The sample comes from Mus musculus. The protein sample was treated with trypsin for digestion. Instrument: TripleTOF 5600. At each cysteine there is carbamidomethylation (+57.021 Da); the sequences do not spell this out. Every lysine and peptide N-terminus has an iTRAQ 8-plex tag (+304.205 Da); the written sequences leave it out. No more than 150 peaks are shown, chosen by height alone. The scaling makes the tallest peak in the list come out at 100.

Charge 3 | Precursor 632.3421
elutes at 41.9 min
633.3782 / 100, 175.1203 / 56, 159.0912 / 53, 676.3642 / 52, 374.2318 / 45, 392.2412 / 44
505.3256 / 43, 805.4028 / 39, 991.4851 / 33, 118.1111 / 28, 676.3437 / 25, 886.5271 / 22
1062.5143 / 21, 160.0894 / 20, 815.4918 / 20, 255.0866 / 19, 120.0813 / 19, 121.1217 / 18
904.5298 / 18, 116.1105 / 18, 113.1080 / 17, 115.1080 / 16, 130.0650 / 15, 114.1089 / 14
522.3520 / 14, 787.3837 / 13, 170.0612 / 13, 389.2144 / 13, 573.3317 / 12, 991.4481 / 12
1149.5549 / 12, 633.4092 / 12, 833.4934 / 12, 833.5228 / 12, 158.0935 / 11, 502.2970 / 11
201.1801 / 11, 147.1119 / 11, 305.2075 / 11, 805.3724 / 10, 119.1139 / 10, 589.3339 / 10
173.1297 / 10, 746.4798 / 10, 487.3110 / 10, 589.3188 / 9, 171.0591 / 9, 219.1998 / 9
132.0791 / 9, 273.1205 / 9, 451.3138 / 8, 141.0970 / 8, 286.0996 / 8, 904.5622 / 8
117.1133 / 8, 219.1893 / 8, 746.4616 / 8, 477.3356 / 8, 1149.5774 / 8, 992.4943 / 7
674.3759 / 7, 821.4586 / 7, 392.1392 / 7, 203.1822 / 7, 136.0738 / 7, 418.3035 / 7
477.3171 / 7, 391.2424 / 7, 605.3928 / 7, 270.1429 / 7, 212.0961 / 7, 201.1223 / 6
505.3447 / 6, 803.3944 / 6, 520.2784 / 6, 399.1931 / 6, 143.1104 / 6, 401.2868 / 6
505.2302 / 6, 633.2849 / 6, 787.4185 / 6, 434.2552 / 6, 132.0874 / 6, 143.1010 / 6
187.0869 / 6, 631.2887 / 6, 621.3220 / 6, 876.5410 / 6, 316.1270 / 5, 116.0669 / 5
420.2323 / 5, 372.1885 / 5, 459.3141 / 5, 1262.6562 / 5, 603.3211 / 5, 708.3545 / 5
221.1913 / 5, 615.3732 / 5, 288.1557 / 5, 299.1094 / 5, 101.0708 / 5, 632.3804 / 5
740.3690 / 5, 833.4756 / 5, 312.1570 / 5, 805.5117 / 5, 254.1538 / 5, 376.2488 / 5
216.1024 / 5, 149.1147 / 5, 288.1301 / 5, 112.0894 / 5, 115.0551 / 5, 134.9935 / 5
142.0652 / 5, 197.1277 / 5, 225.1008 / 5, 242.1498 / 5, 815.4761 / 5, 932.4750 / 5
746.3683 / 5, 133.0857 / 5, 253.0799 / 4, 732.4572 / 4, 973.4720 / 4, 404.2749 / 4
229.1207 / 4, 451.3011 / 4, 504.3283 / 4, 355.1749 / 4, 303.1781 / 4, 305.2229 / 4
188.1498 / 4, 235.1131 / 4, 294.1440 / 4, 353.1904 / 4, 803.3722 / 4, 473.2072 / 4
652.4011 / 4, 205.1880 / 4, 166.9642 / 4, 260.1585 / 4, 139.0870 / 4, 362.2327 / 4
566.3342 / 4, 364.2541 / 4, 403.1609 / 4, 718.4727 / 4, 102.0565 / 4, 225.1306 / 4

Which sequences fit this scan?
  SLQLSAWESSIVDR 0.99

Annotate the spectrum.
101.0708 is imm Q, 102.0565 is imm E, 113.1080 is reporter, 114.1089 is reporter, 115.1080 is reporter, 116.1105 is reporter, 117.1133 is reporter, 118.1111 is reporter, 119.1139 is reporter, 121.1217 is reporter, 158.0935 is y1-NH3, 159.0912 is imm W, 173.1297 is internal LS-CO, 175.1203 is y1, 201.1223 is internal LS, 242.1498 is internal LQ, 270.1429 is internal SSI-H2O, 273.1205 is y2-NH3, 288.1557 is internal SSI, 316.1270 is internal WE, 364.2541 is a1, 372.1885 is y3-NH3, 389.2144 is y3, 392.2412 is b1, 403.1609 is internal WES, 477.3356 is a2, 487.3110 is b2-H2O, 502.2970 is y4, 505.3256 is b2, 589.3339 is y5, 605.3928 is a3, 615.3732 is b3-H2O, 676.3642 is y6, 718.4727 is a4, 746.4798 is b4, 787.3837 is y7-H2O, 805.4028 is y7, 805.5117 is a5, 815.4918 is b5-H2O, 833.4934 is b5, 876.5410 is a6, 886.5271 is b6-H2O, 904.5298 is b6, 973.4720 is y8-H2O, 991.4851 is y8, 992.4943 is y8 iso1, 1062.5143 is y9, 1149.5549 is y10, 1262.6562 is y11